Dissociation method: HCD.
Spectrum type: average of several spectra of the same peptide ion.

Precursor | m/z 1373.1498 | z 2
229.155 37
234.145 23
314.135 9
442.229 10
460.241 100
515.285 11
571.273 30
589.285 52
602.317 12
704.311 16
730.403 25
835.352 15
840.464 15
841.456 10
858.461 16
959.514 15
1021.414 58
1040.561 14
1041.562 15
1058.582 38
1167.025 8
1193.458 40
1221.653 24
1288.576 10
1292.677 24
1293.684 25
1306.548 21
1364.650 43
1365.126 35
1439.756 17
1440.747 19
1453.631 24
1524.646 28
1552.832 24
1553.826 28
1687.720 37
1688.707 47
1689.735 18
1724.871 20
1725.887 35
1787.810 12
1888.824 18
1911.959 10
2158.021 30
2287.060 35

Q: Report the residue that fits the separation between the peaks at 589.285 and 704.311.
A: With a residue mass of 115.027, aspartate (D) matches the gap of 115.026.

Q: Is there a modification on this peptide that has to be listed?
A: None to report.

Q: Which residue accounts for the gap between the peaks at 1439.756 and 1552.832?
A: The gap amounts to 113.076; the matching residue is leucine or isoleucine (L/I) at residue mass 113.084.

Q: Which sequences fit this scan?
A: GLKDTSKQTVYAFLGDGEMDEPESK (99%)

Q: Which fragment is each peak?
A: 234.145 y2 | 314.135 internal PES | 442.229 y4-H2O | 460.241 y4 | 515.285 b5 | 571.273 y5-H2O | 589.285 y5 | 602.317 b6 | 704.311 y6 | 730.403 b7 | 835.352 y7 | 840.464 b8-H2O | 841.456 b8-NH3 | 858.461 b8 | 959.514 b9 | 1021.414 y9 | 1040.561 b10-H2O | 1041.562 b10-NH3 | 1058.582 b10 | 1193.458 y11 | 1221.653 b11 | 1292.677 b12 | 1293.684 b12 M+1 | 1306.548 y12 | 1364.650 prec-NH3++ | 1439.756 b13 | 1440.747 b13 M+1 | 1453.631 y13 | 1524.646 y14 | 1552.832 b14 | 1553.826 b14 M+1 | 1687.720 y15 | 1688.707 y15 M+1 | 1689.735 y15 M+2 | 1724.871 b16 | 1725.887 b16 M+1

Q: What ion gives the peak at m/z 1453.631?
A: The ion at m/z 1453.631 is y13, corresponding to the last 13 residues (FLGDGEMDEPESK), charge 1+.